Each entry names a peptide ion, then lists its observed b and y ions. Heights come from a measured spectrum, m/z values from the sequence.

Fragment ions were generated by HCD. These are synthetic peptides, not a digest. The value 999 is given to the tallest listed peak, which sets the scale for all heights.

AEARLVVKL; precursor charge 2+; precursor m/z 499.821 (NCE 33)
132.102 60 y1
201.087 60 b2
260.197 290 y2
320.692 20 b6²⁺
359.265 20 y3
370.227 10 b7²⁺
399.782 60 y7²⁺
428.225 50 b4
434.274 20 b8²⁺
541.309 80 b5
640.378 519 b6
739.446 999 b7
798.556 50 y7
867.541 110 b8
927.599 20 y8

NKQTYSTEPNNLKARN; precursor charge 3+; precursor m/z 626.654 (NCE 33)
133.061 30 y1
243.145 380 b2
244.651 20 y4²⁺
289.162 60 y2
301.193 30 y5²⁺
358.214 50 y6²⁺
360.199 250 y3
371.204 310 b3
415.236 60 y7²⁺
463.762 999 y8²⁺
472.251 90 b4
488.294 360 y4
528.283 60 y9²⁺
578.807 130 y10²⁺
582.270 20 b10²⁺
601.378 160 y5
622.323 370 y11²⁺
635.315 80 b5
695.833 40 b12²⁺
703.855 330 y12²⁺
715.421 160 y6
722.347 40 b6
754.379 529 y13²⁺
818.408 350 y14²⁺
823.394 50 b7
829.464 100 y7
926.517 869 y8
952.437 120 b8
1049.490 10 b9
1055.559 100 y9
1156.607 70 y10
1163.533 10 b10
1243.639 120 y11
1406.702 40 y12

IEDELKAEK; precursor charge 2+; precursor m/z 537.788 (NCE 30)
147.113 150 y1
243.134 500 b2
276.155 40 y2
347.193 140 y3
358.161 150 b3
416.724 140 y7²⁺
475.287 140 y4
481.245 260 y8²⁺
487.203 100 b4
588.372 150 y5
600.288 30 b5
717.414 130 y6
728.383 20 b6
799.420 40 b7
832.441 999 y7
928.462 100 b8
961.484 519 y8

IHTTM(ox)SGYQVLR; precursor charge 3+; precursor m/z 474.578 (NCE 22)
175.119 110 y1
194.139 20 y3²⁺
251.150 70 b2
258.169 110 y4²⁺
288.203 220 y2
300.644 90 b5²⁺
339.700 140 y5²⁺
344.160 110 b6²⁺
352.198 20 b3
368.211 20 y6²⁺
372.671 180 b7²⁺
387.271 559 y3
411.727 40 y7²⁺
453.246 130 b4
454.203 120 b8²⁺
485.245 20 y8²⁺
515.330 999 y4
518.232 100 b9²⁺
567.766 40 b10²⁺
586.292 20 y10²⁺
600.281 100 b5
678.393 350 y5
687.313 50 b6
735.415 110 y6
744.334 400 b7
822.447 110 y7
907.398 100 b8
1035.456 30 b9

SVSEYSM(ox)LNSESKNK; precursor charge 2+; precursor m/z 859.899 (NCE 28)
147.113 83 y1
187.108 291 b2
261.156 166 y2
274.140 125 b3
389.251 42 y3
403.182 166 b4
476.283 166 y4
566.246 83 b5
577.280 42 y10²⁺
605.325 42 y5
658.811 208 y11²⁺
692.357 166 y6
723.332 125 y12²⁺
766.849 999 y13²⁺
806.400 291 y7
919.484 208 y8
1066.520 125 y9
1153.552 500 y10
1316.615 250 y11
1445.658 42 y12
1532.690 166 y13

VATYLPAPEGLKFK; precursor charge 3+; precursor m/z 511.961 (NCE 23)
147.113 12 y1
171.113 535 b2
272.160 107 b3
294.181 12 y2
296.694 12 y5²⁺
409.742 452 y7²⁺
435.224 24 b4
445.261 24 y8²⁺
493.787 999 y9²⁺
548.308 83 b5
550.329 380 y10²⁺
592.382 36 y5
631.861 166 y11²⁺
682.385 725 y12²⁺
716.398 12 b7
717.903 262 y13²⁺
721.424 24 y6
818.477 107 y7
889.514 12 y8
986.567 178 y9

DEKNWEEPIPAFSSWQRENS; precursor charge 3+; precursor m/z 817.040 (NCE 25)
106.050 10 y1
220.093 40 y2
245.077 40 b2
349.135 10 y3
373.172 20 b3
401.672 20 b6²⁺
410.191 20 y6²⁺
453.707 10 y7²⁺
466.193 50 b7²⁺
487.215 30 b4
505.237 120 y4
514.720 370 b8²⁺
570.757 40 y9²⁺
571.262 90 b9²⁺
619.788 20 b10²⁺
633.295 130 y5
654.802 999 y11²⁺
655.307 689 b11²⁺
673.294 40 b5
728.841 30 b12²⁺
759.870 50 y13²⁺
772.357 10 b13²⁺
802.337 100 b6
819.374 100 y6
824.392 10 y14²⁺
906.406 110 y7
931.379 210 b7
993.438 140 y8
1028.432 10 b8
1050.992 10 b17²⁺
1115.514 40 b18²⁺
1140.507 80 y9
1141.516 360 b9
1211.544 30 y10
1308.597 150 y11
1309.606 130 b11

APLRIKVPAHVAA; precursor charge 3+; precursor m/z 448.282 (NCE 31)
161.092 160 y2
169.097 80 b2
219.645 20 b4²⁺
260.160 20 y3
283.158 160 y6²⁺
332.692 20 y7²⁺
340.234 90 b6²⁺
389.769 360 b7²⁺
397.219 70 y4
438.282 60 b4
468.257 20 y5
473.813 110 b9²⁺
542.343 999 b10²⁺
551.366 50 b5
565.309 340 y6
587.875 80 y11²⁺
591.877 140 b11²⁺
627.396 20 b12²⁺
636.401 100 y12²⁺
664.378 50 y7
679.461 270 b6
778.530 90 b7

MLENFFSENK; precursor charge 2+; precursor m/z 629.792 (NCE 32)
147.113 719 y1
245.132 639 b2
261.156 380 y2
374.174 130 b3
390.198 150 y3
477.230 719 y4
624.299 509 y5
635.286 50 b5
771.367 270 y6
885.410 599 y7
1014.453 999 y8
1127.537 290 y9

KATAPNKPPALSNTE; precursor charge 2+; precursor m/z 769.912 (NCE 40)
148.060 297 y1
200.139 378 b2
249.108 472 y2
301.187 135 b3
363.151 40 y3
372.224 405 b4
404.737 67 b8²⁺
450.183 27 y4
453.264 27 b9²⁺
488.782 67 b10²⁺
563.267 94 y5
583.320 135 b6
584.304 40 y11²⁺
588.840 40 b12²⁺
711.415 229 b7
731.357 162 y7
808.468 54 b8
828.410 999 y8
956.505 81 y9
976.557 81 b10
1070.548 27 y10
1089.641 67 b11
1167.600 94 y11
1176.674 27 b12

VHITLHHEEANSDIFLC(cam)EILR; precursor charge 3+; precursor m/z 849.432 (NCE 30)
175.119 220 y1
237.135 999 b2
350.219 300 b3
401.287 70 y3
451.266 80 b4
548.780 100 b9²⁺
641.320 230 b11²⁺
690.360 569 y5
701.409 110 b6
742.350 739 b13²⁺
798.892 220 b14²⁺
803.444 460 y6
923.444 120 y15²⁺
950.513 699 y7
991.973 80 y16²⁺
1063.597 360 y8
1099.039 90 y18²⁺
1155.581 400 y19²⁺
1178.624 80 y9
1265.656 90 y10
1379.699 90 y11
1450.736 200 y12

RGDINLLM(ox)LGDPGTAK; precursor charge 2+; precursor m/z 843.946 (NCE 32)
147.113 60 y1
218.150 90 y2
319.198 50 y3
329.157 70 b3
376.219 30 y4
465.247 20 b8²⁺
473.272 999 y5
556.284 20 b5
645.320 20 y7
669.368 50 b6
758.404 20 y8
782.452 90 b7
929.487 40 b8
1042.571 20 b9
1099.593 20 b10
1214.620 410 b11